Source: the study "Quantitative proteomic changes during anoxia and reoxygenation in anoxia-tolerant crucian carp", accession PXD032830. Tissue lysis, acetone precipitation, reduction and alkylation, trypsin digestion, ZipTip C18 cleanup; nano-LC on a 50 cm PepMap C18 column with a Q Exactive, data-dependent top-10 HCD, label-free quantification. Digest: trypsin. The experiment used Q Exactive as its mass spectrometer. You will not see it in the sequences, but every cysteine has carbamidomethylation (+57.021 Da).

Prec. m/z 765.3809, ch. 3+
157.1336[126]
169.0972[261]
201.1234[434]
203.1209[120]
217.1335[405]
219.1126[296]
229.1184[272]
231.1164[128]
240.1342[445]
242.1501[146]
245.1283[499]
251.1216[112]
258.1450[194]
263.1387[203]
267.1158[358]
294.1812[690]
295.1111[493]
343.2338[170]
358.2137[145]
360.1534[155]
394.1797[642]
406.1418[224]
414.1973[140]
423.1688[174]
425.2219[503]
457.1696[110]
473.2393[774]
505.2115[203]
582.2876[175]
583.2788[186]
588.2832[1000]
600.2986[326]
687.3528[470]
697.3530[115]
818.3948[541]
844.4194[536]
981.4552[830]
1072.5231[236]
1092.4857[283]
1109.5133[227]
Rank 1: VSAINDPFIDLQYMVYMFK
Estimated confidence: secure
Mods: none
Chemical formula: C108H160N22O29S2
Calculated monoisotopic mass: 2293.1163 Da
Mass error: +2.0 ppm
Share of listed intensity explained: 89%
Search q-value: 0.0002
Measured neutral mass: 2293.121 Da
Peak annotations: 294.1812 (y2), 425.2219 (y3), 588.2832 (y4), 687.3528 (y5), 818.3948 (y6), 981.4552 (y7), 1109.5133 (y8), 258.1450 (b3), 600.2986 (b6), 697.3530 (b7), 844.4194 (b8), 1072.5231 (b10), 1092.4857 (y8-NH3), 169.0972 (b2-H2O), 240.1342 (b3-H2O), 582.2876 (b6-H2O), 201.1234 (int. ID-CO), 203.1209 (int. MV-CO), 217.1335 (int. PF-CO), 229.1184 (int. ID), 231.1164 (int. MV), 242.1501 (int. LQ), 245.1283 (int. PF), 263.1387 (int. VY), 267.1158 (int. YM-CO), 295.1111 (int. YM), 358.2137 (int. PFI), 360.1534 (int. DPF), 394.1797 (int. YMV), 414.1973 (int. AIND), 423.1688 (int. QYM), 473.2393 (int. DPFI)